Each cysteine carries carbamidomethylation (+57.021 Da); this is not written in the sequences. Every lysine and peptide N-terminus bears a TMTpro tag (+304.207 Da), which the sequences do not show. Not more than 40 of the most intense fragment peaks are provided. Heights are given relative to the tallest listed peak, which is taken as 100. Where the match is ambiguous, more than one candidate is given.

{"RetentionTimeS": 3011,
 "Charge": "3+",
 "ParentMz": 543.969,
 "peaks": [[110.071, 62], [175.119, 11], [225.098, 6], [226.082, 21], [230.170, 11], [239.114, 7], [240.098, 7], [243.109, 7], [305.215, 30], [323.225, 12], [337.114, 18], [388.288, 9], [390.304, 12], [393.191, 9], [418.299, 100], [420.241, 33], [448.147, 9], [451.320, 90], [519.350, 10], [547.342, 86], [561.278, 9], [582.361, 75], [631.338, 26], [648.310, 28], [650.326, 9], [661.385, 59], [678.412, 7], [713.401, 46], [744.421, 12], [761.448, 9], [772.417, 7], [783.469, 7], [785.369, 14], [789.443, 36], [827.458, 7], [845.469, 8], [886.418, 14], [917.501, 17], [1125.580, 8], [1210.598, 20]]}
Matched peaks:
y1: 451.320
y2: 582.361
y3: 713.401
b1: 418.299
b2: 547.342
b3: 661.385
b4: 789.443
b5: 917.501
b4-NH3: 772.417
a1: 390.304
a2: 519.350
a4: 761.448
internal-NQ: 243.109
cleaved tag: 305.215
Rank 1: LENQQMMK (almost certain)
Mods: only the fixed ones
Formula: C57[13C]14H122N14[15N]4O20S2
Theoretical neutral mass: 1628.8875 Da
Bond coverage: 7 of 7
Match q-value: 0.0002
Source protein: Kinesin-like protein (Kif3b, A0ABK0LAF7)
Location: 620-627
Organism: Rattus norvegicus
Neutral mass: 1628.885 Da

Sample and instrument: In terms of species, the sample is from Rattus norvegicus. The proteins were cleaved with trypsin. Instrument = Q Exactive HF.